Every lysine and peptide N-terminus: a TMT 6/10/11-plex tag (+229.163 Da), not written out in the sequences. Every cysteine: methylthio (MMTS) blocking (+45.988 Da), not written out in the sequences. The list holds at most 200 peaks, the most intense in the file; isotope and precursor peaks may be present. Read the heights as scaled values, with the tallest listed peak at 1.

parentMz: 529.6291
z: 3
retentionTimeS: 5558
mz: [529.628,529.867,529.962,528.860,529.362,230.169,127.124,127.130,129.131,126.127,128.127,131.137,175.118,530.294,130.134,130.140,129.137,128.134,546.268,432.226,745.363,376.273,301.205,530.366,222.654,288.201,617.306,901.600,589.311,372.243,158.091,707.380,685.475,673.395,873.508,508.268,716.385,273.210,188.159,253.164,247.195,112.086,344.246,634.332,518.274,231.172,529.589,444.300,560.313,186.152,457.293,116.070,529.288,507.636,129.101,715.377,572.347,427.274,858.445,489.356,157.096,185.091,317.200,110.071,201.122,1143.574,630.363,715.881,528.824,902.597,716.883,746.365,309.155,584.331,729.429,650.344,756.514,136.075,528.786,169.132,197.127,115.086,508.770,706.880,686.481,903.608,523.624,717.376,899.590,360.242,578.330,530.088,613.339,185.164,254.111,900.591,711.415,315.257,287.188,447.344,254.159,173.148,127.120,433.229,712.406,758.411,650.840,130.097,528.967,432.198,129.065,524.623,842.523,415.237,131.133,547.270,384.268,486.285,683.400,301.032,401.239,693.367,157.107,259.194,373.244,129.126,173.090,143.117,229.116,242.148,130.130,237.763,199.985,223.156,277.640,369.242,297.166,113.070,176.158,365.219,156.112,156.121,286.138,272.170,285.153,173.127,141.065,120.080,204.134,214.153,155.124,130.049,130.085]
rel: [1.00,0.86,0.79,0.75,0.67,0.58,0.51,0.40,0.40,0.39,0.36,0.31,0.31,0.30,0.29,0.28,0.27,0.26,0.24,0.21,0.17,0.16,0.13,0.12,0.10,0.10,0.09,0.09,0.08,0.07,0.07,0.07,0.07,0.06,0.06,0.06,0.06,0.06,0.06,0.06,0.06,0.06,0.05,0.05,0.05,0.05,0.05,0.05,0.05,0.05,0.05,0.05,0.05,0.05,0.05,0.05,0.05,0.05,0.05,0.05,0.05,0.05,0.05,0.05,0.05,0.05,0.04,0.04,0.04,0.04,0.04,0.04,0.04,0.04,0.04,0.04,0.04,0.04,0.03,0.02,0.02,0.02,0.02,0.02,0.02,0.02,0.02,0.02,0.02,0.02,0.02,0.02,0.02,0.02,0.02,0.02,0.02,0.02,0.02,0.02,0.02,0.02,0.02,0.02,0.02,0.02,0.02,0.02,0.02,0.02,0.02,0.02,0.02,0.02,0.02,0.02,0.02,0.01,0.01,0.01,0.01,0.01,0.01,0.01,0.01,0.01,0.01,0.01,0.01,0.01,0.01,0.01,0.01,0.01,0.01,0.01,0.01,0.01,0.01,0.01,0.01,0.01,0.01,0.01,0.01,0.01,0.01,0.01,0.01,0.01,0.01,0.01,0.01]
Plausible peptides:
1. SDNAQIVADIRR	99%
Mass error: -5.3 ppm | Explained intensity: 59% | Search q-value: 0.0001 | Neutral mass: 1585.865 Da | Order not fixed by the main ion series: A8-D9, I10-R11
Matched peaks:
mz,ion
112.086,Imm-R-NH3
126.127,tag reporter
127.120,tag reporter
127.124,tag reporter
127.130,tag reporter
128.127,tag reporter
128.134,tag reporter
129.126,tag reporter
129.131,tag reporter
129.137,tag reporter
130.130,tag reporter
130.134,tag reporter
130.140,tag reporter
131.133,tag reporter
131.137,tag reporter
157.107,y1-H2O
158.091,y1-NH3
175.118,y1
222.654,y3 2+
223.156,y3 2+ 13C
230.169,intact tag
231.172,intact tag 13C
286.138,internal VAD
317.200,b1
365.219,y6 2+
427.274,y3-NH3
432.226,b2
433.229,b2 13C
444.300,y3
518.274,a3
523.624,parent-H2O 3+
529.628,parent 3+
529.962,parent 3+ 13C
530.294,parent 3+ 13C2
546.268,b3
547.270,b3 13C
578.330,y10 2+
589.311,a4
613.339,y5-NH3
617.306,b4
630.363,y5
706.880,b11 2+
711.415,y6-H2O
712.406,y6-NH3
729.429,y6
745.363,b5
746.365,b5 13C
858.445,b6
1143.574,b9

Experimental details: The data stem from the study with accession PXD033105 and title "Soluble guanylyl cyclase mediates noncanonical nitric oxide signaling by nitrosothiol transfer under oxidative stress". The study covers Mus musculus and Rattus norvegicus. Proteolysis: trypsin. Which instrument? Q Exactive HF.